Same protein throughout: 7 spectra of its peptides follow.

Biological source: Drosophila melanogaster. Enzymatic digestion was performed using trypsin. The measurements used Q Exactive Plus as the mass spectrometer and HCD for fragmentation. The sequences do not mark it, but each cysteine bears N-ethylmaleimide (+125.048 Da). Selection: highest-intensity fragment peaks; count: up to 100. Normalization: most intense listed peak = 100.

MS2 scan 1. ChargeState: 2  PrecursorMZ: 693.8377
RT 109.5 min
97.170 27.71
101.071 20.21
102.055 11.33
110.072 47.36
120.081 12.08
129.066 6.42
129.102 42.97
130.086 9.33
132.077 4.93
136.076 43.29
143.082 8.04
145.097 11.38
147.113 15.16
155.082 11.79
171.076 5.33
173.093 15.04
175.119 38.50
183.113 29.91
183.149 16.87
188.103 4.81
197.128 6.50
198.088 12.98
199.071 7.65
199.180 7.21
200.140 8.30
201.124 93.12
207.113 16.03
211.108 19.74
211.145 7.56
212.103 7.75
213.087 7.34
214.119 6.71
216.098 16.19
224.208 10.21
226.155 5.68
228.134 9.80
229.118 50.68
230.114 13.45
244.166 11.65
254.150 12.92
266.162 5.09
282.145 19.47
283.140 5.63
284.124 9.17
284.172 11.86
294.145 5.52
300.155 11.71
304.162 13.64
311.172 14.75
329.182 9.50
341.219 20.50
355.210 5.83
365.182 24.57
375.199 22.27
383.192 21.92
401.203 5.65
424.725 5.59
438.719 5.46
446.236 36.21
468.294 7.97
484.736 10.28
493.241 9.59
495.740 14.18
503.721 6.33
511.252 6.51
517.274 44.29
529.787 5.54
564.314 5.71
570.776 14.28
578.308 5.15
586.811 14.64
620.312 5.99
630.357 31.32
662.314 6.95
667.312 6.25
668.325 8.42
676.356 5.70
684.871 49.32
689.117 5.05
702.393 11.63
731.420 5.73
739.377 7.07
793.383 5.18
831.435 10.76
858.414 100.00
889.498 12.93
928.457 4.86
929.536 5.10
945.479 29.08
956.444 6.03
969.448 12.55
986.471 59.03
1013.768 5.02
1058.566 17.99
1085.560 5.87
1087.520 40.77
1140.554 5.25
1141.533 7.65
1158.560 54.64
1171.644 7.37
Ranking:
- EVATQCLAAAER, probability 0.99
Fragment annotation: y7 858.414 | a2 201.124 | y8 986.471 | y10 1158.560 | b2 229.118 | y5 517.274 | y9 1087.520 | y1 175.119 | y4 446.236 | y6 630.357 | y3 375.199 | b4-18 383.192 | immonium Q 101.071 | b2-18 211.108 | b3-18 282.145 | AT internal 173.093 | y10-18^2 570.776 | y2 304.162 | TQ internal 230.114 | y8-17 969.448 | AT-18 internal 155.082 | b3 300.155 | AT-28 internal 145.097 | a1 102.055 | y8-18^2 484.736 | AA internal 143.082 | TQ-18 internal 212.103 | y10-17 1141.533 | AAA internal 214.119 | b5-18 511.252 | y11-18^2 620.312 | b4 401.203 | y10-18 1140.554

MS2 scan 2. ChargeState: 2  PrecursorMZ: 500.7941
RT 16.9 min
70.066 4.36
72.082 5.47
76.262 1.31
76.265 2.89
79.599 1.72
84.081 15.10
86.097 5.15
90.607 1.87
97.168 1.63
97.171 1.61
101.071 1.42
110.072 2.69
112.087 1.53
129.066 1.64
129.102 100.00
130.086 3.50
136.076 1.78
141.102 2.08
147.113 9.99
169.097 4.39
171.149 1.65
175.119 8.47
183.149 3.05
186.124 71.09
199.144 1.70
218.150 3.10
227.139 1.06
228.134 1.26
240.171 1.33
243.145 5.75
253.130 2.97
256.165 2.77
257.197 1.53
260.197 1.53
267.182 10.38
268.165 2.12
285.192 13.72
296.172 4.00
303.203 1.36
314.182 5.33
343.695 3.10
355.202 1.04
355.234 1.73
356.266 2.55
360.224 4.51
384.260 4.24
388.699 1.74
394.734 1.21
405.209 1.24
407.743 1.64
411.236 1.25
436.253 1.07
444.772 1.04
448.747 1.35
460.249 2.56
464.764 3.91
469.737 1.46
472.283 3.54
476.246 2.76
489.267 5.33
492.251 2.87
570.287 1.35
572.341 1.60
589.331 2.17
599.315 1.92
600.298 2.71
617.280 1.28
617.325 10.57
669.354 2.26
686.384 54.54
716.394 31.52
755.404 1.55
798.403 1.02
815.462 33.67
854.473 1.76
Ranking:
- GKVVQEGGVK, probability 0.99
Fragment annotation: y1-18 129.102 | b2 186.124 | y8 815.462 | y7 716.394 | immonium K-17 84.081 | b3 285.192 | y6 617.325 | b3-18 267.182 | y1 147.113 | immonium V 72.082 | y5 489.267 | y4 360.224 | b2-17 169.097 | b4 384.260 | y9^2 472.283 | y1-17 130.086 | y6-17 600.298 | a4 356.266 | b3-17 268.165 | y6-18 599.315 | b9 854.473 | VV internal 199.144 | VV-28 internal 171.149 | b8 755.404 | a3 257.197 | immonium Q 101.071 | y3 303.203 | VQ internal 228.134

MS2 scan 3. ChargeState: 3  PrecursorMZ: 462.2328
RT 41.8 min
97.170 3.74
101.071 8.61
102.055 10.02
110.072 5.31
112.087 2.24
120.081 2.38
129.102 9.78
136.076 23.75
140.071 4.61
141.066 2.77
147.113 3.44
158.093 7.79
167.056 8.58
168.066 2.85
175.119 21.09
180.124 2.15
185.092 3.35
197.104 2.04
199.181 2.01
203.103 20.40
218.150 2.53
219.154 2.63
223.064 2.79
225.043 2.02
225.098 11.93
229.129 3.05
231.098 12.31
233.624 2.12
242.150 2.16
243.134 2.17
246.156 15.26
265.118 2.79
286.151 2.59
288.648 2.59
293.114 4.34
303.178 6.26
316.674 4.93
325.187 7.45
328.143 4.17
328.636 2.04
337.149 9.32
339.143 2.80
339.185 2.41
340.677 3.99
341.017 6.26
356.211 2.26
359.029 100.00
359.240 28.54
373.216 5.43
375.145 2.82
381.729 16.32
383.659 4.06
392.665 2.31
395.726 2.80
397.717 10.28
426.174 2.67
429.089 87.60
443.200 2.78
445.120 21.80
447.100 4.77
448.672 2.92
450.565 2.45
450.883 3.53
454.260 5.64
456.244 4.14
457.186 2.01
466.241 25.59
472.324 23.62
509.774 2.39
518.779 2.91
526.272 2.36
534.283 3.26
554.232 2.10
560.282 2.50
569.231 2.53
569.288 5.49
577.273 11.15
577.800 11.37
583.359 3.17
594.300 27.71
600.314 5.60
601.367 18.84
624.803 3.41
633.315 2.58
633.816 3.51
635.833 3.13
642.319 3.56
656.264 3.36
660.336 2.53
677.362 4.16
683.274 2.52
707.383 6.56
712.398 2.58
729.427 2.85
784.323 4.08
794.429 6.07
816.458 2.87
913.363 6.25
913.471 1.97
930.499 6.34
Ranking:
- TESHNSQELIAR, probability 0.99
Fragment annotation: y3 359.240 | y4 472.324 | y1 175.119 | a2 203.103 | y5 601.367 | y2 246.156 | b2 231.098 | y10^2 577.800 | immonium E 102.055 | immonium Q 101.071 | y1-17 158.093 | y8 930.499 | b8 913.363 | y10-17^2 569.288 | immonium H 110.072 | b7 784.323 | b7-18^2 383.659 | y11^2 642.319 | y11-18^2 iso1 633.816 | b6 656.264 | y9^2 534.283 | y5-18 583.359 | y2-17 229.129 | b8-17^2 448.672 | y7 816.458 | y6 729.427 | SHN internal 339.143 | SHNS internal 426.174 | y6-17 712.398 | y11-18^2 633.315 | b5 569.231 | b7^2 392.665 | y6-18^2 356.211 | immonium R-17 112.087 | y3^2 180.124 | b6^2 328.636 | b8^2 457.186 | y8-17 913.471

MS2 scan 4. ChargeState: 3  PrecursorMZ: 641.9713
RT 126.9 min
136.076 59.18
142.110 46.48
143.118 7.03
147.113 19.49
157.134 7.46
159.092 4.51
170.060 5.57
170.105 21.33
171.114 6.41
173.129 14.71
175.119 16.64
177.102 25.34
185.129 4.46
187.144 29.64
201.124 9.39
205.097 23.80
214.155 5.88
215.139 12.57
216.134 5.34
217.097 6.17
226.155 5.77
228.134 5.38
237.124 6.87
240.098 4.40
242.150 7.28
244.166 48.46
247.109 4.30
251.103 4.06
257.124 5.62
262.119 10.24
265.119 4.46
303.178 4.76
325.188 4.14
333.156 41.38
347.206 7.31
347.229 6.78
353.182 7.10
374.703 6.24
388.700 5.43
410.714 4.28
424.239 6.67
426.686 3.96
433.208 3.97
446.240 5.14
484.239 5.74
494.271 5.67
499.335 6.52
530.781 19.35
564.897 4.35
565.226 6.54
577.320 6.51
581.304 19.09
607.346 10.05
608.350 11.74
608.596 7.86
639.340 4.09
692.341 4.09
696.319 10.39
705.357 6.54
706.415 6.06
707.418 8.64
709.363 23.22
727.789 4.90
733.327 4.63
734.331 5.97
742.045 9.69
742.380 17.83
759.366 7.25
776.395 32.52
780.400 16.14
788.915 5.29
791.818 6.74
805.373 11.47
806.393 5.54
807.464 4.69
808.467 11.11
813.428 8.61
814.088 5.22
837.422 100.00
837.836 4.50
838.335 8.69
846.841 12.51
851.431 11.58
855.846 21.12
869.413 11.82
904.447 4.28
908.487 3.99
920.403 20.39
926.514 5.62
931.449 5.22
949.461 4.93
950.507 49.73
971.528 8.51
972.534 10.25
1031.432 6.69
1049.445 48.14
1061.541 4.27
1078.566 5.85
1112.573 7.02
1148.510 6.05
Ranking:
- LGKYENAVEDCTESLK, probability 0.99
Fragment annotation: immonium Y 136.076 | y8 1049.445 | b7 776.395 | y7 920.403 | y1 147.113 | y6 805.373 | b7-17 759.366 | b6^2 353.182 | a2 143.118 | y3 347.229 | y8-18 1031.432 | b6 705.357 | y5 577.320 | b2 171.114 | y9 1148.510 | b7^2 388.700

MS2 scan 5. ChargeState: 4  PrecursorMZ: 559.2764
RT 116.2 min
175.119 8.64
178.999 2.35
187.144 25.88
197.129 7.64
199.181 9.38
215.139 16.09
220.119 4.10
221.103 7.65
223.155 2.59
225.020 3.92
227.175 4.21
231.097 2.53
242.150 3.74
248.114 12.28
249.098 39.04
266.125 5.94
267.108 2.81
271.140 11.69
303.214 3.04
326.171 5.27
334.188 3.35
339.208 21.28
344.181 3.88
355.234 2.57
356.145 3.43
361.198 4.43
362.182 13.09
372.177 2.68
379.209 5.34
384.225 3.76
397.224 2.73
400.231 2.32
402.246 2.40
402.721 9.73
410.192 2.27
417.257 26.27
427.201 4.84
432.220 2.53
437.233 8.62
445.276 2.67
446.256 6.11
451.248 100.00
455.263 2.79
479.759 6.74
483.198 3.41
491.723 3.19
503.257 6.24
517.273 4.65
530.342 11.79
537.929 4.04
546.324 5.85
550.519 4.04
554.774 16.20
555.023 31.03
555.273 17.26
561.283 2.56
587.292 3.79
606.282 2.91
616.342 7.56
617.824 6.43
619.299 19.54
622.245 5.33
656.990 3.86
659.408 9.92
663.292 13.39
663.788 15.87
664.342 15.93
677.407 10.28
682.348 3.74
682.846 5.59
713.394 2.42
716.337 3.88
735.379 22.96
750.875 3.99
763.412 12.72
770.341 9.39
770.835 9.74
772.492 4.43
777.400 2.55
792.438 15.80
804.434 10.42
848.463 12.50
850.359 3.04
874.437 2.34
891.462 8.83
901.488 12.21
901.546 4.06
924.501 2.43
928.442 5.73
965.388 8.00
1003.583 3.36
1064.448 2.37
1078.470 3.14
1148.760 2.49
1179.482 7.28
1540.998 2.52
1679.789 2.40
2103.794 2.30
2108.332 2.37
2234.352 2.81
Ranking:
- QHIPEEHELDDVDFINKR, probability 0.99
Fragment annotation: b2-17 249.098 | precursor-17^4 555.023 | y3 417.257 | y5^2 339.208 | y15^3 619.299 | precursor-17^4 iso1 555.273 | precursor-18^4 554.774 | b11-17^2 663.788 | y6 792.438 | b11-18^2 663.292 | b3-17 362.182 | b2-18 248.114 | y4 530.342 | y5 677.407 | b13-17^2 770.835 | b13-18^2 770.341 | y1 175.119 | y10^2 617.824 | y7^2 446.256 | b2 266.125 | y15^2 928.442 | y11^2 iso1 682.846 | b3 379.209 | PEEHE internal 622.245 | b7-18^2 427.201 | b3-18 361.198 | y12^2 750.875 | b6-18 716.337 | y16^3 656.990 | b5-18 587.292 | y11^2 682.348 | PEE internal 356.145 | b8-18^2 491.723 | y2 303.214 | EH internal 267.108 | y9^2 561.283 | y3-17 400.231 | b10^3 410.192
Further peaks fit a co-eluting peptide: LTEILTQVAK (2+), giving b2 215.139 | b3 344.181 | y4 445.276 | y5 546.324 | y6 659.408 | y7 772.492

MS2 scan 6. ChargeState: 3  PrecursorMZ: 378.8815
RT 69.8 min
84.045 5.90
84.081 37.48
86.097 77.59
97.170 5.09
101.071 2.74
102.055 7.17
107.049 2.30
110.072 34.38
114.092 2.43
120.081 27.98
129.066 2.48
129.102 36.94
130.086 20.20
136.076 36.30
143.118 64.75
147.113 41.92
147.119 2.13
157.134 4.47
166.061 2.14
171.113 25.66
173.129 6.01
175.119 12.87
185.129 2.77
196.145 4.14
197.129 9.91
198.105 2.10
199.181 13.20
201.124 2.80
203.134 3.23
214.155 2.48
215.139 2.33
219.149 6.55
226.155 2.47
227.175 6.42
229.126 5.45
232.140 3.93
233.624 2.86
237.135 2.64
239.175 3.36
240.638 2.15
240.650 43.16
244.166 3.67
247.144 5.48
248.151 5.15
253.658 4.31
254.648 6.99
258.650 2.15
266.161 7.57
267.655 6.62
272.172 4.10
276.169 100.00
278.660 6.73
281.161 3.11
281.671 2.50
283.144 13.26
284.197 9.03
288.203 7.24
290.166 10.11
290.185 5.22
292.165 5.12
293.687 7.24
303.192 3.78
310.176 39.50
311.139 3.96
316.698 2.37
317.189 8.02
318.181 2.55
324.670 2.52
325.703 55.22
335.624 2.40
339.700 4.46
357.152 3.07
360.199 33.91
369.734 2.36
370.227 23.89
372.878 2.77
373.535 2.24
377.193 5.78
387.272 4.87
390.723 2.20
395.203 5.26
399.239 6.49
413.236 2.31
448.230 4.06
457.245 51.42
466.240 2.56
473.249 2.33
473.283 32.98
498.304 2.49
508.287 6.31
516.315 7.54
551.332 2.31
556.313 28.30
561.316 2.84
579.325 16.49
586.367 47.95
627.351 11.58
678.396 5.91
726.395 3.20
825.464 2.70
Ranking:
- HKELAVFYK, probability 0.99
Fragment annotation: immonium L/I 86.097 | y3 457.245 | y1 147.113 | y2 310.176 | immonium K-17 84.081 | y1-18 129.102 | immonium Y 136.076 | immonium H 110.072 | y4 556.313 | immonium F 120.081 | y1-17 130.086 | b5 579.325 | y5 627.351 | b5^2 290.166 | LAV internal 284.197 | b2 266.161 | immonium E 102.055 | b4^2 254.648 | y4^2 278.660 | b4 508.287 | b6 678.396 | immonium E-18 84.045 | b3-18 377.193 | y3^2 229.126 | b3 395.203 | b2-18 248.151 | y2-18 292.165 | b6^2 339.700 | b5-18^2 281.161 | b5-18 561.316 | precursor-18^3 372.878 | b7 825.464 | AVF internal 318.181 | b7^2 413.236 | a5 551.332 | b3^2 198.105

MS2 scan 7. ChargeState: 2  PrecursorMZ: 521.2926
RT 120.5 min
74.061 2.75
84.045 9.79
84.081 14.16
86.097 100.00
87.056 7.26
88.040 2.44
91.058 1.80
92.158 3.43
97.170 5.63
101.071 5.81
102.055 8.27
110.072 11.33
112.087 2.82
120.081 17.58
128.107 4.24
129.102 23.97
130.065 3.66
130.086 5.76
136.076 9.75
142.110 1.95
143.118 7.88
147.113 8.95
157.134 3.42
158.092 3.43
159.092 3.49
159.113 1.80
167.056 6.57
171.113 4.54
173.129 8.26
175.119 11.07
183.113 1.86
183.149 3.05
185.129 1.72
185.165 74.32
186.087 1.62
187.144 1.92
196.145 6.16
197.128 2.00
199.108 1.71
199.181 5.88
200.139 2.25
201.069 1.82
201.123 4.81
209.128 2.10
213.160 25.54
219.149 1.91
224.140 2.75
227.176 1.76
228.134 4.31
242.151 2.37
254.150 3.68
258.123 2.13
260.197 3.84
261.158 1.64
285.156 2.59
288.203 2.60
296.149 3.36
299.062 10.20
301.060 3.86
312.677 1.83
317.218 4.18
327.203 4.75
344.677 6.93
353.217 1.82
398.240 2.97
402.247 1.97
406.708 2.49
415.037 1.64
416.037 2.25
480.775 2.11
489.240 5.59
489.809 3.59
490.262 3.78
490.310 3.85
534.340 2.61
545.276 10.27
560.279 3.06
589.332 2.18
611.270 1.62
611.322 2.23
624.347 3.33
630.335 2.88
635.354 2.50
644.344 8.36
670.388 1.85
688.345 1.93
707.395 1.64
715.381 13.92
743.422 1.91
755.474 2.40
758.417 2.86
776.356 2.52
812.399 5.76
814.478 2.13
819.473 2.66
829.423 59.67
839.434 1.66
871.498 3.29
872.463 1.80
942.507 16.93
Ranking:
- VLNAVCGLK, probability 0.99
Fragment annotation: immonium L/I 86.097 | a2 185.165 | y7 829.423 | b2 213.160 | y1-18 129.102 | y8 942.507 | immonium K-17 84.081 | y6 715.381 | y4 545.276 | y1 147.113 | y5 644.344 | AV-28 internal 143.118 | immonium N 87.056 | y1-17 130.086 | y7-17 812.399 | b3 327.203 | AV internal 171.113 | LN internal 228.134 | y3 317.218 | y2 260.197 | NA-28 internal 158.092 | b4 398.240 | NAV internal 285.156 | LN-28 internal 200.139 | NA internal 186.087

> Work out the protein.
SD10334p (unc-45, Q960B1).

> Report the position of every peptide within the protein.
HKELAVFYK (46-54), LGKYENAVEDCTESLK (63-78), QHIPEEHELDDVDFINKR (607-624), TESHNSQELIAR (643-654), VLNAVCGLK (655-663), GKVVQEGGVK (667-676), EVATQCLAAAER (908-919).

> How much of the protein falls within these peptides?
Coverage = 86/947 residues = 9%.